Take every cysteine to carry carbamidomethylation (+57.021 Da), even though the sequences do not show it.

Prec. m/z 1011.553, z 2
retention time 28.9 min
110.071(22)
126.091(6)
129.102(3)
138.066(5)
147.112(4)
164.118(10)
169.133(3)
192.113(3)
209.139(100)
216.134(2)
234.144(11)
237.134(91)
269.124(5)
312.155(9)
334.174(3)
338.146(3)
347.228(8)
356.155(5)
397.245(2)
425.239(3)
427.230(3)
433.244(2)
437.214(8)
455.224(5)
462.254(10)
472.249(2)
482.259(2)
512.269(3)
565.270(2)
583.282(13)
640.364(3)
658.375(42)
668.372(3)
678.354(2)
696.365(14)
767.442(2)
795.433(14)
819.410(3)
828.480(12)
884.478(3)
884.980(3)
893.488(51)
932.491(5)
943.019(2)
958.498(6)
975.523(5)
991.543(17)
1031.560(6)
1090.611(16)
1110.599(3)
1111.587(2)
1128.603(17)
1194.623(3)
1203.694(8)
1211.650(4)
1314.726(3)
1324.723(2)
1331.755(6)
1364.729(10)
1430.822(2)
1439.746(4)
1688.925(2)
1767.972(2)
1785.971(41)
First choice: HVPGGGSVQIVYK[+42.0106]PVDLSK
Probability correct: 90%
Monoisotopic mass: 2021.0946 Da
Explained intensity: 80%
Cleavages seen: 14 of 18
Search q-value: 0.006
Protein match: Microtubule-associated protein tau (MAPT, P10636)
Position in protein: 616-634
Organism: Homo sapiens
Precursor neutral mass: 2021.091 Da
Matched peaks:
immonium H 110.071
immonium K(ac)-NH3 126.091
y(1)-H2O 129.102
y(1) 147.112
a(2) 209.139
y(2)-H2O 216.134
y(2) 234.144
b(2) 237.134
int. PGGG 269.124
int. PVD 312.155
int. YK[+42.0106] 334.174
y(3) 347.228
int. PGGGS 356.155
int. PVDL 425.239
int. VYK[+42.0106] 433.244
int. PGGGSV 455.224
y(4) 462.254
int. K[+42.0106]PVD 482.259
int. PVDLS 512.269
y(6)-H2O 640.364
y(6) 658.375
b(9) 819.410
y(7) 828.480
y(17)-H2O^2+ 884.478
y(17)-NH3^2+ 884.980
y(17)^2+ 893.488
b(10) 932.491
y(18)^2+ 943.019
y(8) 991.543
b(11) 1031.560
y(9) 1090.611
b(12) 1194.623
y(10) 1203.694
y(11)-NH3 1314.726
y(11) 1331.755
b(13) 1364.729
y(12) 1430.822
y(16) 1688.925
y(17)-H2O 1767.972
y(17) 1785.971

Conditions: Sample source (organism): Homo sapiens. Recorded for this sample: material: recombinant tau 0N4R protein; genotype: wild type tau; treatment: PKA then SAPK4 phosphorylation. Digestion enzyme: trypsin. The instrument was Q Exactive.